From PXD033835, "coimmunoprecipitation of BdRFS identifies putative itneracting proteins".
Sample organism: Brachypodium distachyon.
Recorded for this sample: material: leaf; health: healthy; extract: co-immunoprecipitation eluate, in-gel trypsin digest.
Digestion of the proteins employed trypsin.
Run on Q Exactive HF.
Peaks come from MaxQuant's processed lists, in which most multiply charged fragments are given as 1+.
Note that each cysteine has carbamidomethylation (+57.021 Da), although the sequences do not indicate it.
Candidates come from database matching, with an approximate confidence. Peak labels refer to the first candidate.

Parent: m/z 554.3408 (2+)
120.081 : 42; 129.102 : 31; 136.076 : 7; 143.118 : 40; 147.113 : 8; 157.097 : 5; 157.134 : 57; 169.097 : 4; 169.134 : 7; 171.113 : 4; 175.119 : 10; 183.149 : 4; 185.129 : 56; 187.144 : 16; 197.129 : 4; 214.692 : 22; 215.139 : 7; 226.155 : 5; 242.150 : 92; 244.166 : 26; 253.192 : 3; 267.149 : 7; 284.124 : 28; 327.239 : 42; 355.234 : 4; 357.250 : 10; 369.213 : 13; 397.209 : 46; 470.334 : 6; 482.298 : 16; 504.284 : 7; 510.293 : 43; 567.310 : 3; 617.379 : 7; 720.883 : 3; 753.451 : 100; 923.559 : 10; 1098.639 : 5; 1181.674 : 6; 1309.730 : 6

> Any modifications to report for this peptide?
Modifications to report: none.

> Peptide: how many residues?
It has 11 residues.

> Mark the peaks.
147.113 y1, 244.166 y2, 357.250 y3, 470.334 y4, 753.451 y7, 923.559 y9, 185.129 b2, 242.150 b3, 355.234 b4, 129.102 y1-H2O, 226.155 y2-H2O, 157.134 a2, 327.239 a4, 143.118 LG-CO internal, 169.097 PA internal, 171.113 LG internal, 284.124 PAD internal, 397.209 IPAD internal, 510.293 PADIL internal

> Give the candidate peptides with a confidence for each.
1) ALGIPADILPK (prob. 99%)

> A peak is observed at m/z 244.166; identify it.
That's y2 at m/z 244.166, in other words the last 2 residues (PK), charge 1+.

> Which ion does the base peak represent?
That's y7 at m/z 753.451, in other words the last 7 residues (PADILPK), charge 1+.